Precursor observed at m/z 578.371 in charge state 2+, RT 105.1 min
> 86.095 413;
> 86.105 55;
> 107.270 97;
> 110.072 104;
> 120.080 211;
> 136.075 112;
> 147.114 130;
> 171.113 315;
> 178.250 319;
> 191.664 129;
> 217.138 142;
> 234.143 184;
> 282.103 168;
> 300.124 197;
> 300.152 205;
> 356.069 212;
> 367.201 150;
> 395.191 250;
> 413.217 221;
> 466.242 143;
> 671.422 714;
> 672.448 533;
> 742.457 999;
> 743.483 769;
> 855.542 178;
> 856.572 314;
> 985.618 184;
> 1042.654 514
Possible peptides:
#1 IGELALLLVSK (prob. 99%)
Modified residues: none | Formula: C54H98N12O15 | Intensity explained: 45% | Bond coverage: 7 of 10 | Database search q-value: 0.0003 | Order taken from the database: L6-V9
Peaks accounted for:
- 743.48: y7
- 672.45: y6
- 1042.65: y10
- 86.10: imm L/I
- 171.11: b2
- 856.57: y8
- 300.15: b3
- 985.62: y9
- 234.14: y2
- 147.11: y1

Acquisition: Experimental condition: organism: Saccharomyces cerevisiae. The protease here was trypsin. Tandem mass spectra were obtained by HCD.